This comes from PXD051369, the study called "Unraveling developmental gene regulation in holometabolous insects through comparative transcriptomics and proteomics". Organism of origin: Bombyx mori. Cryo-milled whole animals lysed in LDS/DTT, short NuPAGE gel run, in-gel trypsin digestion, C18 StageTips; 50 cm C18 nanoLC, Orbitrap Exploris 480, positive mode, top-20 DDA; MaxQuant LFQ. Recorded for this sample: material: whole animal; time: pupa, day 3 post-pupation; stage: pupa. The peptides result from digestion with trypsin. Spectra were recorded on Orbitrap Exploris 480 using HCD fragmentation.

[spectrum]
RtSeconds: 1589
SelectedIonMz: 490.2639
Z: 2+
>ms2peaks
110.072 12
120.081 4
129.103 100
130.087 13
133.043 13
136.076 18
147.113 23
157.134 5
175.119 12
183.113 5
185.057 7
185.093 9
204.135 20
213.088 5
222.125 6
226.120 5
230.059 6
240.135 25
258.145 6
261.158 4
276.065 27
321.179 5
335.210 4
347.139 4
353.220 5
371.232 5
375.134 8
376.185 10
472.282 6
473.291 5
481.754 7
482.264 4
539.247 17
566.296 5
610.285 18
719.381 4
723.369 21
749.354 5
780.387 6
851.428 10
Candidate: KADVFASNK
Probability correct: 99%
Modified residues: none; Elemental formula: C43H70N12O14; Error: -0.2 ppm; Intensity explained: 38%; Bond coverage: 5 of 8; Organism: Bombyx mori; Stretches of unproven order: D3-V4, F5-S7
Ion assignments: 129.10: y(1)-H2O; 147.11: y(1); 130.09: y(1)-NH3; 851.43: y(8); 481.75: precursor-NH3²⁺; 780.39: y(7); 183.11: b(2)-NH3; 566.30: y(5); 719.38: b(7); 120.08: imm(F); 261.16: y(2)